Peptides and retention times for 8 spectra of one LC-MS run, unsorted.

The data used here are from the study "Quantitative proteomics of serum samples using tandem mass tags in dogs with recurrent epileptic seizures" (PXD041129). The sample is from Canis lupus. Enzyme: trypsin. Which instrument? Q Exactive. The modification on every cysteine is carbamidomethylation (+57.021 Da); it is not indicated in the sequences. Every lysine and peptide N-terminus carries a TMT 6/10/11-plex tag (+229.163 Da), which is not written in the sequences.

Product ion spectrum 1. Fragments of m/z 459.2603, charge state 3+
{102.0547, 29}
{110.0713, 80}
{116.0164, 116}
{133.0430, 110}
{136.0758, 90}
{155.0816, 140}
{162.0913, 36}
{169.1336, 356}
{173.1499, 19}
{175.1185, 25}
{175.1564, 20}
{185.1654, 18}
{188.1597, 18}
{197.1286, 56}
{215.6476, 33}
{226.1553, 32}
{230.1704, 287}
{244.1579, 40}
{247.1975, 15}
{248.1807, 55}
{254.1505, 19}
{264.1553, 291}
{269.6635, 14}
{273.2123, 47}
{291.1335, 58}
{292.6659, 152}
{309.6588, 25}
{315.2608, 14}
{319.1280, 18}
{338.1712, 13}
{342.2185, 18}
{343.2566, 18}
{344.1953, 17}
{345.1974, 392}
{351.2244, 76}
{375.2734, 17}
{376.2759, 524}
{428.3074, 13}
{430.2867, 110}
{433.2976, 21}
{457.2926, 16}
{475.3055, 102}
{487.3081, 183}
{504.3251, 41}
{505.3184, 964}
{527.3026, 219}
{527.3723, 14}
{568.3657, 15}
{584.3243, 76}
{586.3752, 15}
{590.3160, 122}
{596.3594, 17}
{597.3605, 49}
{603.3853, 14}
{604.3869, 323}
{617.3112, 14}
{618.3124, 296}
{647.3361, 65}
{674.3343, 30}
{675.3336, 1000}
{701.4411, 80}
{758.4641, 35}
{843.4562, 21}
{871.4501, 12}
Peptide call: DLCGPVEK
Match confidence: 99%
Peak assignments:
{102.0547, 29} "immonium E"
{110.0713, 80} "unknown"
{116.0164, 116} "unknown"
{133.0430, 110} "immonium C(cam)"
{136.0758, 90} "unknown"
{155.0816, 140} "int. GP"
{162.0913, 36} "unknown"
{169.1336, 356} "int. PV-CO"
{173.1499, 19} "unknown"
{175.1185, 25} "unknown"
{175.1564, 20} "unknown"
{185.1654, 18} "unknown"
{188.1597, 18} "unknown"
{197.1286, 56} "int. PV"
{215.6476, 33} "unknown"
{226.1553, 32} "unknown"
{230.1704, 287} "whole tag"
{244.1579, 40} "y2-H2O++"
{247.1975, 15} "unknown"
{248.1807, 55} "unknown"
{254.1505, 19} "int. GPV"
{264.1553, 291} "unknown"
{269.6635, 14} "unknown"
{273.2123, 47} "unknown"
{291.1335, 58} "unknown"
{292.6659, 152} "unknown"
{309.6588, 25} "unknown"
{315.2608, 14} "unknown"
{319.1280, 18} "unknown"
{338.1712, 13} "unknown"
{342.2185, 18} "y4-H2O++"
{343.2566, 18} "unknown"
{344.1953, 17} "unknown"
{345.1974, 392} "b1+"
{351.2244, 76} "y4++"
{375.2734, 17} "unknown"
{376.2759, 524} "y1+"
{428.3074, 13} "unknown"
{430.2867, 110} "a2+"
{433.2976, 21} "unknown"
{457.2926, 16} "unknown"
{475.3055, 102} "unknown"
{487.3081, 183} "y2-H2O+"
{504.3251, 41} "unknown"
{505.3184, 964} "y2+"
{527.3026, 219} "unknown"
{527.3723, 14} "unknown"
{568.3657, 15} "unknown"
{584.3243, 76} "unknown"
{586.3752, 15} "y3-H2O+"
{590.3160, 122} "a3+"
{596.3594, 17} "unknown"
{597.3605, 49} "unknown"
{603.3853, 14} "unknown"
{604.3869, 323} "y3+"
{617.3112, 14} "unknown"
{618.3124, 296} "b3+"
{647.3361, 65} "a4+"
{674.3343, 30} "unknown"
{675.3336, 1000} "b4+"
{701.4411, 80} "y4+"
{758.4641, 35} "y5+"
{843.4562, 21} "a6+"
{871.4501, 12} "b6+"
Elution time: 58.4 minutes

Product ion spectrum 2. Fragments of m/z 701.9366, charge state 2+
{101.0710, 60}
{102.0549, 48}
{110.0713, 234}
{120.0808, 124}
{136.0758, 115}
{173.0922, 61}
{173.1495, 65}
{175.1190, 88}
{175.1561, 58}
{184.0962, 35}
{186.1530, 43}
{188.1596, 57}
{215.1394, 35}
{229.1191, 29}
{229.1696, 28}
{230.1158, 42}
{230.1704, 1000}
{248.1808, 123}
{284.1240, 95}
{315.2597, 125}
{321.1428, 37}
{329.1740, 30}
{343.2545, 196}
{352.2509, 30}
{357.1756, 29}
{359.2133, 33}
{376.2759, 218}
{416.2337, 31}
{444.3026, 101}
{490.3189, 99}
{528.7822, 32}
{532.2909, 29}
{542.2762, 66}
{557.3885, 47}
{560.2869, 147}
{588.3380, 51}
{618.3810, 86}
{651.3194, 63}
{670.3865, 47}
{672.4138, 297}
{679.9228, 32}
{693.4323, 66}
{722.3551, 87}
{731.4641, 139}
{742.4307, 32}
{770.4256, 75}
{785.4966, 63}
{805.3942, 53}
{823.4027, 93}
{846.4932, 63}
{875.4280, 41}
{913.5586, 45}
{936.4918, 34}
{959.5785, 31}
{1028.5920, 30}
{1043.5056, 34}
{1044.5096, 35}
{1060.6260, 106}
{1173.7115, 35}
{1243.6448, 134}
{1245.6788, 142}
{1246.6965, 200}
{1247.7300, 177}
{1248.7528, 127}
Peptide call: LTLDIQNK
Match confidence: 99%
Peak assignments:
{101.0710, 60} "immonium Q"
{102.0549, 48} "unknown"
{110.0713, 234} "unknown"
{120.0808, 124} "unknown"
{136.0758, 115} "unknown"
{173.0922, 61} "unknown"
{173.1495, 65} "unknown"
{175.1190, 88} "unknown"
{175.1561, 58} "unknown"
{184.0962, 35} "unknown"
{186.1530, 43} "unknown"
{188.1596, 57} "unknown"
{215.1394, 35} "unknown"
{229.1191, 29} "unknown"
{229.1696, 28} "unknown"
{230.1158, 42} "unknown"
{230.1704, 1000} "whole tag"
{248.1808, 123} "unknown"
{284.1240, 95} "unknown"
{315.2597, 125} "a1+"
{321.1428, 37} "unknown"
{329.1740, 30} "unknown"
{343.2545, 196} "b1+"
{352.2509, 30} "unknown"
{357.1756, 29} "int. DIQ"
{359.2133, 33} "unknown"
{376.2759, 218} "y1+"
{416.2337, 31} "unknown"
{444.3026, 101} "b2+"
{490.3189, 99} "y2+"
{528.7822, 32} "unknown"
{532.2909, 29} "unknown"
{542.2762, 66} "unknown"
{557.3885, 47} "b3+"
{560.2869, 147} "unknown"
{588.3380, 51} "unknown"
{618.3810, 86} "y3+"
{651.3194, 63} "unknown"
{670.3865, 47} "unknown"
{672.4138, 297} "b4+"
{679.9228, 32} "unknown"
{693.4323, 66} "precursor-NH3++"
{722.3551, 87} "unknown"
{731.4641, 139} "y4+"
{742.4307, 32} "unknown"
{770.4256, 75} "unknown"
{785.4966, 63} "b5+"
{805.3942, 53} "unknown"
{823.4027, 93} "unknown"
{846.4932, 63} "y5+"
{875.4280, 41} "unknown"
{913.5586, 45} "b6+"
{936.4918, 34} "unknown"
{959.5785, 31} "y6+"
{1028.5920, 30} "unknown"
{1043.5056, 34} "unknown"
{1044.5096, 35} "unknown"
{1060.6260, 106} "y7+"
{1173.7115, 35} "unknown"
{1243.6448, 134} "unknown"
{1245.6788, 142} "unknown"
{1246.6965, 200} "unknown"
{1247.7300, 177} "unknown"
{1248.7528, 127} "unknown"
Elution time: 72.6 minutes

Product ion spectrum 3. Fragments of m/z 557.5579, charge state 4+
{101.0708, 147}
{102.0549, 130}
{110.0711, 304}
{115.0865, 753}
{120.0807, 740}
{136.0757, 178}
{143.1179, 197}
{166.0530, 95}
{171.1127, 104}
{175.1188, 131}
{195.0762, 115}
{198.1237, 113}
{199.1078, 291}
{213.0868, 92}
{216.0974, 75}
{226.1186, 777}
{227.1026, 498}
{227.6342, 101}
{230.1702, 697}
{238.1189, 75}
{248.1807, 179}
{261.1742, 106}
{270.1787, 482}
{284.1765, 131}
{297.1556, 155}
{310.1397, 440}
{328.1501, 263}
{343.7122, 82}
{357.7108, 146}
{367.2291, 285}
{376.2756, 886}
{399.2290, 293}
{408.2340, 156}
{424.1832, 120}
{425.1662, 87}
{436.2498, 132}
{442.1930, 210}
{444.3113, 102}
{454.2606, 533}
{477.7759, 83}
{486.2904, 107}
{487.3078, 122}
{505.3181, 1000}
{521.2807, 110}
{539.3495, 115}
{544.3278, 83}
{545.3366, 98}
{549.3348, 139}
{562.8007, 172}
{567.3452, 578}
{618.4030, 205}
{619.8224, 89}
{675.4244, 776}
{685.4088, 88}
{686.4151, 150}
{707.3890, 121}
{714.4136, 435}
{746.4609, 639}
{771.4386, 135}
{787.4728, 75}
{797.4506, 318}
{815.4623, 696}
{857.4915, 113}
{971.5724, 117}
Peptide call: HSIFTPETNPQAGLEK
Match confidence: 99%
Peak assignments:
{101.0708, 147} "immonium Q"
{102.0549, 130} "immonium E"
{110.0711, 304} "immonium H"
{115.0865, 753} "unknown"
{120.0807, 740} "immonium F"
{136.0757, 178} "unknown"
{143.1179, 197} "int. GL-CO"
{166.0530, 95} "unknown"
{171.1127, 104} "int. GL"
{175.1188, 131} "unknown"
{195.0762, 115} "unknown"
{198.1237, 113} "int. PQ-CO"
{199.1078, 291} "int. TP"
{213.0868, 92} "unknown"
{216.0974, 75} "int. TN"
{226.1186, 777} "int. PQ"
{227.1026, 498} "int. PE"
{227.6342, 101} "b2++"
{230.1702, 697} "whole tag"
{238.1189, 75} "unknown"
{248.1807, 179} "unknown"
{261.1742, 106} "unknown"
{270.1787, 482} "unknown"
{284.1765, 131} "b3++"
{297.1556, 155} "int. PQA"
{310.1397, 440} "int. TPE-H2O"
{328.1501, 263} "int. TPE"
{343.7122, 82} "unknown"
{357.7108, 146} "b4++"
{367.2291, 285} "b1+"
{376.2756, 886} "y1+"
{399.2290, 293} "b5-H2O++"
{408.2340, 156} "b5++"
{424.1832, 120} "unknown"
{425.1662, 87} "unknown"
{436.2498, 132} "b2-H2O+"
{442.1930, 210} "int. PETN"
{444.3113, 102} "unknown"
{454.2606, 533} "b2+"
{477.7759, 83} "y7-NH3++"
{486.2904, 107} "y7++"
{487.3078, 122} "y2-H2O+"
{505.3181, 1000} "y2+"
{521.2807, 110} "b7++"
{539.3495, 115} "a3+"
{544.3278, 83} "unknown"
{545.3366, 98} "unknown"
{549.3348, 139} "b3-H2O+"
{562.8007, 172} "b8-H2O++"
{567.3452, 578} "b3+"
{618.4030, 205} "y3+"
{619.8224, 89} "b9-H2O++"
{675.4244, 776} "y4+"
{685.4088, 88} "unknown"
{686.4151, 150} "a4+"
{707.3890, 121} "unknown"
{714.4136, 435} "b4+"
{746.4609, 639} "y5+"
{771.4386, 135} "unknown"
{787.4728, 75} "unknown"
{797.4506, 318} "b5-H2O+"
{815.4623, 696} "b5+"
{857.4915, 113} "y6-NH3+"
{971.5724, 117} "y7+"
Elution time: 64.0 minutes

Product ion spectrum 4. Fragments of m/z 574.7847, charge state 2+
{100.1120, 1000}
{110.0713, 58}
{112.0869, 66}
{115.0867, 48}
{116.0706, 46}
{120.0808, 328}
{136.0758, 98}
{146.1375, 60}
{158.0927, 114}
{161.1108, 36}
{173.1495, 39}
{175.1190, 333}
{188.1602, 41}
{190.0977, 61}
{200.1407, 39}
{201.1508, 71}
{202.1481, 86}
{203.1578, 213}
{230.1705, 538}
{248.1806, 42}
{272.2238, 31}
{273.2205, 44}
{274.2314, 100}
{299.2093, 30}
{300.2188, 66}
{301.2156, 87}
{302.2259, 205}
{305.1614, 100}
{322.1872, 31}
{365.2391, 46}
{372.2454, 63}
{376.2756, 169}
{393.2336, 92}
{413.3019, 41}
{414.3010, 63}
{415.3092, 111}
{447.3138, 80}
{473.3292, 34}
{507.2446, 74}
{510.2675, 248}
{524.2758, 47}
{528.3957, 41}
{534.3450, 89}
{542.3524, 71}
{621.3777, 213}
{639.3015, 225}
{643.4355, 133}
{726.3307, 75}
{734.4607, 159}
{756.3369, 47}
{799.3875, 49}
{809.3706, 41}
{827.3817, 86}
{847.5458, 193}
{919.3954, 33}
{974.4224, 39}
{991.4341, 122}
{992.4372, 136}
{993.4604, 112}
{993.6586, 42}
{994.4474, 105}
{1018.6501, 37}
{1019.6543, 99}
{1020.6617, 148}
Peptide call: YMDSTFR
Match confidence: 99%
Peak assignments:
{100.1120, 1000} "unknown"
{110.0713, 58} "unknown"
{112.0869, 66} "immonium R-NH3"
{115.0867, 48} "unknown"
{116.0706, 46} "unknown"
{120.0808, 328} "immonium F"
{136.0758, 98} "immonium Y"
{146.1375, 60} "unknown"
{158.0927, 114} "y1-NH3+"
{161.1108, 36} "unknown"
{173.1495, 39} "unknown"
{175.1190, 333} "y1+"
{188.1602, 41} "unknown"
{190.0977, 61} "unknown"
{200.1407, 39} "unknown"
{201.1508, 71} "unknown"
{202.1481, 86} "unknown"
{203.1578, 213} "unknown"
{230.1705, 538} "whole tag"
{248.1806, 42} "unknown"
{272.2238, 31} "unknown"
{273.2205, 44} "unknown"
{274.2314, 100} "unknown"
{299.2093, 30} "unknown"
{300.2188, 66} "unknown"
{301.2156, 87} "unknown"
{302.2259, 205} "unknown"
{305.1614, 100} "y2-NH3+"
{322.1872, 31} "y2+"
{365.2391, 46} "a1+"
{372.2454, 63} "unknown"
{376.2756, 169} "unknown"
{393.2336, 92} "b1+"
{413.3019, 41} "unknown"
{414.3010, 63} "unknown"
{415.3092, 111} "unknown"
{447.3138, 80} "unknown"
{473.3292, 34} "unknown"
{507.2446, 74} "unknown"
{510.2675, 248} "y4+"
{524.2758, 47} "b2+"
{528.3957, 41} "unknown"
{534.3450, 89} "unknown"
{542.3524, 71} "unknown"
{621.3777, 213} "unknown"
{639.3015, 225} "b3+"
{643.4355, 133} "unknown"
{726.3307, 75} "b4+"
{734.4607, 159} "unknown"
{756.3369, 47} "y6+"
{799.3875, 49} "a5+"
{809.3706, 41} "b5-H2O+"
{827.3817, 86} "b5+"
{847.5458, 193} "unknown"
{919.3954, 33} "unknown"
{974.4224, 39} "unknown"
{991.4341, 122} "unknown"
{992.4372, 136} "unknown"
{993.4604, 112} "unknown"
{993.6586, 42} "unknown"
{994.4474, 105} "unknown"
{1018.6501, 37} "unknown"
{1019.6543, 99} "unknown"
{1020.6617, 148} "unknown"
Elution time: 59.9 minutes

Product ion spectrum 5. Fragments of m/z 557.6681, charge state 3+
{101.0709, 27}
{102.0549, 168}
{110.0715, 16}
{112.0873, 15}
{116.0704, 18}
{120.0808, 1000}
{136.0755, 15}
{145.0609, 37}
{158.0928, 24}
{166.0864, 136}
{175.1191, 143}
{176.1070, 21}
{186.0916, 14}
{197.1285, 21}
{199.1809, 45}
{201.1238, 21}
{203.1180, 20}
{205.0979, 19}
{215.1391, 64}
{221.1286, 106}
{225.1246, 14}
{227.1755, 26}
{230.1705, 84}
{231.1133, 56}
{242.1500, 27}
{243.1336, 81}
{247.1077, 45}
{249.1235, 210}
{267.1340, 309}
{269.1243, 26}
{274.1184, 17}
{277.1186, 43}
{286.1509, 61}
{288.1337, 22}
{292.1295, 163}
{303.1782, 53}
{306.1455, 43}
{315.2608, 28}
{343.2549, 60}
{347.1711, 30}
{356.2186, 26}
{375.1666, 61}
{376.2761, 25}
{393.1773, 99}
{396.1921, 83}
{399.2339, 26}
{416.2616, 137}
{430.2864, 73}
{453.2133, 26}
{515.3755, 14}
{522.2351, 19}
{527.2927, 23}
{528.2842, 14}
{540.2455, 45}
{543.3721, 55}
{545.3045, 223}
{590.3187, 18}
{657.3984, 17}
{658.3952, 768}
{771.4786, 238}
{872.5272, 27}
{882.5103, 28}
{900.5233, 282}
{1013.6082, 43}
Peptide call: LSLDIELLELQR
Match confidence: 99%
Peak assignments:
{101.0709, 27} "immonium Q"
{102.0549, 168} "immonium E"
{110.0715, 16} "unknown"
{112.0873, 15} "immonium R-NH3"
{116.0704, 18} "unknown"
{120.0808, 1000} "unknown"
{136.0755, 15} "unknown"
{145.0609, 37} "unknown"
{158.0928, 24} "y1-NH3+"
{166.0864, 136} "unknown"
{175.1191, 143} "y1+"
{176.1070, 21} "unknown"
{186.0916, 14} "unknown"
{197.1285, 21} "unknown"
{199.1809, 45} "int. LL-CO"
{201.1238, 21} "int. SL"
{203.1180, 20} "unknown"
{205.0979, 19} "unknown"
{215.1391, 64} "int. IE-CO"
{221.1286, 106} "unknown"
{225.1246, 14} "int. IE-H2O"
{227.1755, 26} "int. LL"
{230.1705, 84} "whole tag"
{231.1133, 56} "unknown"
{242.1500, 27} "int. LQ"
{243.1336, 81} "int. IE"
{247.1077, 45} "unknown"
{249.1235, 210} "unknown"
{267.1340, 309} "unknown"
{269.1243, 26} "unknown"
{274.1184, 17} "unknown"
{277.1186, 43} "unknown"
{286.1509, 61} "y2-NH3+"
{288.1337, 22} "unknown"
{292.1295, 163} "unknown"
{303.1782, 53} "y2+"
{306.1455, 43} "unknown"
{315.2608, 28} "a1+"
{343.2549, 60} "b1+"
{347.1711, 30} "unknown"
{356.2186, 26} "int. IEL"
{375.1666, 61} "unknown"
{376.2761, 25} "unknown"
{393.1773, 99} "unknown"
{396.1921, 83} "unknown"
{399.2339, 26} "y3-NH3+"
{416.2616, 137} "y3+"
{430.2864, 73} "b2+"
{453.2133, 26} "unknown"
{515.3755, 14} "a3+"
{522.2351, 19} "unknown"
{527.2927, 23} "y4-H2O+"
{528.2842, 14} "unknown"
{540.2455, 45} "unknown"
{543.3721, 55} "b3+"
{545.3045, 223} "y4+"
{590.3187, 18} "unknown"
{657.3984, 17} "unknown"
{658.3952, 768} "b4+"
{771.4786, 238} "b5+"
{872.5272, 27} "a6+"
{882.5103, 28} "b6-H2O+"
{900.5233, 282} "b6+"
{1013.6082, 43} "b7+"
Elution time: 98.2 minutes

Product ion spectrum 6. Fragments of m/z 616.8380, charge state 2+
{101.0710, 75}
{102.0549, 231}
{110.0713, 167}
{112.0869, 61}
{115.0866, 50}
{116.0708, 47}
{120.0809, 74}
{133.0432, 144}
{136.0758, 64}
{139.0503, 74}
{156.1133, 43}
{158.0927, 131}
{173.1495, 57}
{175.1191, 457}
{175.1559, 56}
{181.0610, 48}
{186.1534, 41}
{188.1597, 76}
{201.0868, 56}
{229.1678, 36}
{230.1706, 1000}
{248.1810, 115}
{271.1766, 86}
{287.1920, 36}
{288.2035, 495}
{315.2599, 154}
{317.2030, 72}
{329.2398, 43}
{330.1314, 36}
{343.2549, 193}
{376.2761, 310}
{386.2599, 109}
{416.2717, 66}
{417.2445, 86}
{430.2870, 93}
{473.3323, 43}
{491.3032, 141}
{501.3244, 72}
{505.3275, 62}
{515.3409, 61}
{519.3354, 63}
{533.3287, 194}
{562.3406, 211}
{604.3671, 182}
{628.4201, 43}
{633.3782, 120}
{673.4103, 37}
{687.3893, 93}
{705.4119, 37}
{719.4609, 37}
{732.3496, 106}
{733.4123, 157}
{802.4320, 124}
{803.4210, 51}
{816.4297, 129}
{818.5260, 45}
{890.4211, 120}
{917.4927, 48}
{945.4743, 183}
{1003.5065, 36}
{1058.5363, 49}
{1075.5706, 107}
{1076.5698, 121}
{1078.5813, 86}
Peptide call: LSEQEELR
Match confidence: 99%
Peak assignments:
{101.0710, 75} "immonium Q"
{102.0549, 231} "immonium E"
{110.0713, 167} "unknown"
{112.0869, 61} "immonium R-NH3"
{115.0866, 50} "unknown"
{116.0708, 47} "unknown"
{120.0809, 74} "unknown"
{133.0432, 144} "unknown"
{136.0758, 64} "unknown"
{139.0503, 74} "unknown"
{156.1133, 43} "unknown"
{158.0927, 131} "y1-NH3+"
{173.1495, 57} "unknown"
{175.1191, 457} "y1+"
{175.1559, 56} "unknown"
{181.0610, 48} "unknown"
{186.1534, 41} "unknown"
{188.1597, 76} "unknown"
{201.0868, 56} "unknown"
{229.1678, 36} "unknown"
{230.1706, 1000} "whole tag"
{248.1810, 115} "unknown"
{271.1766, 86} "y2-NH3+"
{287.1920, 36} "unknown"
{288.2035, 495} "y2+"
{315.2599, 154} "a1+"
{317.2030, 72} "unknown"
{329.2398, 43} "unknown"
{330.1314, 36} "unknown"
{343.2549, 193} "b1+"
{376.2761, 310} "unknown"
{386.2599, 109} "unknown"
{416.2717, 66} "unknown"
{417.2445, 86} "y3+"
{430.2870, 93} "b2+"
{473.3323, 43} "unknown"
{491.3032, 141} "unknown"
{501.3244, 72} "unknown"
{505.3275, 62} "unknown"
{515.3409, 61} "unknown"
{519.3354, 63} "unknown"
{533.3287, 194} "unknown"
{562.3406, 211} "unknown"
{604.3671, 182} "unknown"
{628.4201, 43} "unknown"
{633.3782, 120} "unknown"
{673.4103, 37} "unknown"
{687.3893, 93} "b4+"
{705.4119, 37} "unknown"
{719.4609, 37} "unknown"
{732.3496, 106} "unknown"
{733.4123, 157} "unknown"
{802.4320, 124} "unknown"
{803.4210, 51} "unknown"
{816.4297, 129} "b5+"
{818.5260, 45} "unknown"
{890.4211, 120} "y7+"
{917.4927, 48} "unknown"
{945.4743, 183} "b6+"
{1003.5065, 36} "unknown"
{1058.5363, 49} "unknown"
{1075.5706, 107} "unknown"
{1076.5698, 121} "unknown"
{1078.5813, 86} "unknown"
Elution time: 58.9 minutes

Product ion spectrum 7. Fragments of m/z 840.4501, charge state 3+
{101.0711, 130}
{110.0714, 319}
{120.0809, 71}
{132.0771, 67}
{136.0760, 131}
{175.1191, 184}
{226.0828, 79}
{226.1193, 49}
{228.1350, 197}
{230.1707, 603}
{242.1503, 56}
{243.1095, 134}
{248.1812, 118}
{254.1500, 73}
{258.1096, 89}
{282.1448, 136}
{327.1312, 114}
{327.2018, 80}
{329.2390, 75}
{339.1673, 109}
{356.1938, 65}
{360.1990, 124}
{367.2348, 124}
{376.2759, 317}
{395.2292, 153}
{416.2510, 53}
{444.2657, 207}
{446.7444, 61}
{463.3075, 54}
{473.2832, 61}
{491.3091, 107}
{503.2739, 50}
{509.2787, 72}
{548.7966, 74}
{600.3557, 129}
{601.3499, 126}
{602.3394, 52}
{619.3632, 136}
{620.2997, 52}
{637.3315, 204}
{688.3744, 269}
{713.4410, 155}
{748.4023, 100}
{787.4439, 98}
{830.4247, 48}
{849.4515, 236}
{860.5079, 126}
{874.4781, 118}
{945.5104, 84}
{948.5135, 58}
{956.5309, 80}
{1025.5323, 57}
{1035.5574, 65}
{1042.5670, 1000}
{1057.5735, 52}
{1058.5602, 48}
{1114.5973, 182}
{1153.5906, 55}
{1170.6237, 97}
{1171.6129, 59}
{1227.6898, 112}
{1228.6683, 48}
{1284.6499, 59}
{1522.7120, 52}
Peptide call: VDGVIQDTGIQESVTEQDK
Match confidence: 99%
Peak assignments:
{101.0711, 130} "immonium Q"
{110.0714, 319} "unknown"
{120.0809, 71} "unknown"
{132.0771, 67} "unknown"
{136.0760, 131} "unknown"
{175.1191, 184} "unknown"
{226.0828, 79} "unknown"
{226.1193, 49} "unknown"
{228.1350, 197} "unknown"
{230.1707, 603} "whole tag"
{242.1503, 56} "unknown"
{243.1095, 134} "unknown"
{248.1812, 118} "unknown"
{254.1500, 73} "unknown"
{258.1096, 89} "unknown"
{282.1448, 136} "unknown"
{327.1312, 114} "unknown"
{327.2018, 80} "unknown"
{329.2390, 75} "b1+"
{339.1673, 109} "unknown"
{356.1938, 65} "unknown"
{360.1990, 124} "unknown"
{367.2348, 124} "unknown"
{376.2759, 317} "y1+"
{395.2292, 153} "unknown"
{416.2510, 53} "unknown"
{444.2657, 207} "b2+"
{446.7444, 61} "unknown"
{463.3075, 54} "unknown"
{473.2832, 61} "unknown"
{491.3091, 107} "y2+"
{503.2739, 50} "unknown"
{509.2787, 72} "y7-H2O++"
{548.7966, 74} "unknown"
{600.3557, 129} "b4+"
{601.3499, 126} "y3-H2O+"
{602.3394, 52} "y3-NH3+"
{619.3632, 136} "y3+"
{620.2997, 52} "unknown"
{637.3315, 204} "unknown"
{688.3744, 269} "unknown"
{713.4410, 155} "b5+"
{748.4023, 100} "y4+"
{787.4439, 98} "unknown"
{830.4247, 48} "unknown"
{849.4515, 236} "y5+"
{860.5079, 126} "unknown"
{874.4781, 118} "unknown"
{945.5104, 84} "unknown"
{948.5135, 58} "y6+"
{956.5309, 80} "b7+"
{1025.5323, 57} "unknown"
{1035.5574, 65} "y7+"
{1042.5670, 1000} "unknown"
{1057.5735, 52} "b8+"
{1058.5602, 48} "unknown"
{1114.5973, 182} "b9+"
{1153.5906, 55} "unknown"
{1170.6237, 97} "unknown"
{1171.6129, 59} "unknown"
{1227.6898, 112} "b10+"
{1228.6683, 48} "unknown"
{1284.6499, 59} "unknown"
{1522.7120, 52} "unknown"
Elution time: 74.4 minutes

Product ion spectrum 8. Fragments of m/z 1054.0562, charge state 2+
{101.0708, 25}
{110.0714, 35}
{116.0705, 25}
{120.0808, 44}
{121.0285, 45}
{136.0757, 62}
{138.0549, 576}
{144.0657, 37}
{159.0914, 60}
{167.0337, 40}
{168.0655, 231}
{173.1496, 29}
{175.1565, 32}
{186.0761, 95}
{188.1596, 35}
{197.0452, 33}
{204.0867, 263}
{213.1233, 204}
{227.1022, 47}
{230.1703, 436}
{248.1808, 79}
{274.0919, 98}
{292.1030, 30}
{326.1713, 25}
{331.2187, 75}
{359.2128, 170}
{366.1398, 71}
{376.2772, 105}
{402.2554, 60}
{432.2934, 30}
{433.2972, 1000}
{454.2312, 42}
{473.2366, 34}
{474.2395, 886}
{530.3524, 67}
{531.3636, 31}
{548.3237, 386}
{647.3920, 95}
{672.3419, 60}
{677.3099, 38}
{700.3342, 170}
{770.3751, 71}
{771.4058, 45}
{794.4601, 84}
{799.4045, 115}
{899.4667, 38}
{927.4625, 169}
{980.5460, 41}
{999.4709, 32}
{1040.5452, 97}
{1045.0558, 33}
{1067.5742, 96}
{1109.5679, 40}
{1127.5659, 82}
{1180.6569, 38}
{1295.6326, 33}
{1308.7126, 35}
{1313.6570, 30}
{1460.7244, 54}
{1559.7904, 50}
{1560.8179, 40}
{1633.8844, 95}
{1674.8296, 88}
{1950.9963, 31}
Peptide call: EDPEVQISWFVDGK
Match confidence: 99%
Peak assignments:
{101.0708, 25} "immonium Q"
{110.0714, 35} "unknown"
{116.0705, 25} "unknown"
{120.0808, 44} "immonium F"
{121.0285, 45} "unknown"
{136.0757, 62} "unknown"
{138.0549, 576} "unknown"
{144.0657, 37} "unknown"
{159.0914, 60} "immonium W"
{167.0337, 40} "unknown"
{168.0655, 231} "unknown"
{173.1496, 29} "unknown"
{175.1565, 32} "unknown"
{186.0761, 95} "unknown"
{188.1596, 35} "unknown"
{197.0452, 33} "unknown"
{204.0867, 263} "unknown"
{213.1233, 204} "unknown"
{227.1022, 47} "int. PE"
{230.1703, 436} "whole tag"
{248.1808, 79} "unknown"
{274.0919, 98} "unknown"
{292.1030, 30} "unknown"
{326.1713, 25} "int. PEV"
{331.2187, 75} "a1+"
{359.2128, 170} "b1+"
{366.1398, 71} "unknown"
{376.2772, 105} "y1+"
{402.2554, 60} "unknown"
{432.2934, 30} "unknown"
{433.2972, 1000} "y2+"
{454.2312, 42} "int. PEVQ"
{473.2366, 34} "unknown"
{474.2395, 886} "b2+"
{530.3524, 67} "unknown"
{531.3636, 31} "unknown"
{548.3237, 386} "y3+"
{647.3920, 95} "y4+"
{672.3419, 60} "a4+"
{677.3099, 38} "unknown"
{700.3342, 170} "b4+"
{770.3751, 71} "unknown"
{771.4058, 45} "a5+"
{794.4601, 84} "y5+"
{799.4045, 115} "b5+"
{899.4667, 38} "a6+"
{927.4625, 169} "b6+"
{980.5460, 41} "y6+"
{999.4709, 32} "unknown"
{1040.5452, 97} "b7+"
{1045.0558, 33} "precursor-H2O++"
{1067.5742, 96} "y7+"
{1109.5679, 40} "b8-H2O+"
{1127.5659, 82} "unknown"
{1180.6569, 38} "y8+"
{1295.6326, 33} "unknown"
{1308.7126, 35} "y9+"
{1313.6570, 30} "b9+"
{1460.7244, 54} "b10+"
{1559.7904, 50} "b11+"
{1560.8179, 40} "unknown"
{1633.8844, 95} "y12+"
{1674.8296, 88} "b12+"
{1950.9963, 31} "unknown"
Elution time: 92.4 minutes